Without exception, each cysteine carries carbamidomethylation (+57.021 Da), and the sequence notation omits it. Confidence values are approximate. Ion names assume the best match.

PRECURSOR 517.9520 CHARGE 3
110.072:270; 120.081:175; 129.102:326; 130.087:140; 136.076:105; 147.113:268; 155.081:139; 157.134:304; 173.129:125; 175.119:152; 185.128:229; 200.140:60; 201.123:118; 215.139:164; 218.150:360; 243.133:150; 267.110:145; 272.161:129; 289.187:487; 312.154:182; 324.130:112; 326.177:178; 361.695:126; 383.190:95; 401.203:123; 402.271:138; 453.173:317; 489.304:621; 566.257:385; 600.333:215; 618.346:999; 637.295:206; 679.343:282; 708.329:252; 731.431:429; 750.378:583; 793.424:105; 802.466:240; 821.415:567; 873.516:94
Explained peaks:
  147.113 y1
  218.150 y2
  289.187 y3
  402.271 y4
  489.304 y5
  618.346 y6
  731.431 y7
  802.466 y8
  324.130 b3
  453.173 b4
  566.257 b5
  679.343 b6
  750.378 b7
  821.415 b8
  129.102 y1-H2O
  130.087 y1-NH3
  200.140 y2-H2O
  201.123 y2-NH3
  272.161 y3-NH3
  600.333 y6-H2O
  793.424 a8
  157.134 LA-CO internal
  185.128 LA internal
  215.139 EL-CO internal
  243.133 EL internal
  267.110 EH internal
  401.203 ALES internal
  110.072 Imm-H
First choice: GEHELLAALESIAAK 0.99
Modifications: none | Calculated monoisotopic mass: 1550.8304 Da | From protein: Glycine dehydrogenase (decarboxylating) (gcvP, Q1D7X2) | Protein's organism: Myxococcus xanthus | Residues whose order the peaks leave open: G1-H3

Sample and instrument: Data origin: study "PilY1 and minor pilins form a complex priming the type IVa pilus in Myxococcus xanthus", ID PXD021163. The specimen is from Myxococcus xanthus DK 1622. Experimental condition: strain: DK1622 derivative. Proteins were digested with trypsin. MS instrument: Q Exactive.